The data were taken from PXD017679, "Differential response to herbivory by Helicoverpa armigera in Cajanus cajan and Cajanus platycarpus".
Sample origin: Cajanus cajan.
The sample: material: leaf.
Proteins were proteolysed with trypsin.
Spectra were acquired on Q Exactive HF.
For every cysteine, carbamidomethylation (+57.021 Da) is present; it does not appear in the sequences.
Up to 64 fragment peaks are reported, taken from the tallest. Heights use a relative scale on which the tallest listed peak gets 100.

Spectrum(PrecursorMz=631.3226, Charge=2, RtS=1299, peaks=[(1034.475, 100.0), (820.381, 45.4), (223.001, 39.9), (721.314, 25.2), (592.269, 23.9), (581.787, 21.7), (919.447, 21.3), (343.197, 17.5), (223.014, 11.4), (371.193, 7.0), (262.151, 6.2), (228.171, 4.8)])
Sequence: VKDVVESNESR (99%)
Formula: C51H88N16O21; Theoretical neutral mass: 1260.6310 Da; Error: -0.3 ppm; Neutral mass: 1260.631 Da; Order not fixed by the main ion series: S7-E9, S10-R11
Annotated peaks:
- y2, 262.15
- y5, 592.27
- y6, 721.31
- y7, 820.38
- y8, 919.45
- y9, 1034.48
- y10^2, 581.79
- b2, 228.17
- b3, 343.20